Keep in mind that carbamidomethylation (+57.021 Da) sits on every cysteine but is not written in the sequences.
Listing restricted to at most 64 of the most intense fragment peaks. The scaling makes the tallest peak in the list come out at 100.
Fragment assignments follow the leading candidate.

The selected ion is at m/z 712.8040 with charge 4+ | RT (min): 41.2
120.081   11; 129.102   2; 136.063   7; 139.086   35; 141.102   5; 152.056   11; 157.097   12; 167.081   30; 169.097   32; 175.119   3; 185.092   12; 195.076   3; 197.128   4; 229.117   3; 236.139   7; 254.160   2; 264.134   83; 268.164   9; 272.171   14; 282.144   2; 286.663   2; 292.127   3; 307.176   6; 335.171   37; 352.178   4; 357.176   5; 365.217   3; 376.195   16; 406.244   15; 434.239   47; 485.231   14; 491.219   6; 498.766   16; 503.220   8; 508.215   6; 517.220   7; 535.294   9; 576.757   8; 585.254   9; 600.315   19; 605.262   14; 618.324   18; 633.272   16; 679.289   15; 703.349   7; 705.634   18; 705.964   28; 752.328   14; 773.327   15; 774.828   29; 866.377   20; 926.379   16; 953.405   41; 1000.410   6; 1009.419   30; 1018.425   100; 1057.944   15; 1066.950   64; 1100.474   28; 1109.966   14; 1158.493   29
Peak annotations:
ion	m/z
y1	175.119
y3	376.195
y4	491.219
y5	605.262
y6	752.328
y7	866.377
y8	953.405
y9	1100.474
y13²⁺	774.828
y16²⁺	926.379
y18²⁺	1018.425
y18³⁺	679.289
y19²⁺	1066.950
y18-H2O²⁺	1009.419
y19-H2O²⁺	1057.944
b2-H3PO4	167.081
b3-H3PO4	264.134
b4-H3PO4	335.171
b5-H3PO4	434.239
b7-H3PO4	618.324
int. PA-CO	141.102
int. PS-CO	157.097
int. PA	169.097
int. PS	185.092
int. VP	197.128
int. PAV	268.164
int. PSP	282.144
int. PPAV	365.217
int. PPSSTD	585.254
imm F	120.081
Best match: S(ph)PPAVPSPPSSTDHSSHFSNFNDNSR
Probability: 90%
Next best: SPPAVPS(ph)PPSSTDHSSHFSNFNDNSR (10%)
Positional isomers that this scan does not fully resolve.
Theoretical neutral mass: 2847.1886 Da
Mass error: -0.6 ppm
Intensity explained: 68%
Backbone bonds with an ion: 12 of 25
Protein match: Probable helicase with zinc finger domain (HELZ, P42694)
Species: Homo sapiens
Precursor neutral mass: 2847.187 Da

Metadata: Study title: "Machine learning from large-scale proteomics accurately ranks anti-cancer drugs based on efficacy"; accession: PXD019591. The analysed material came from Homo sapiens. Sample details: material: cancer cell line. Proteins were cut into peptides with trypsin. The data come from Q Exactive Plus.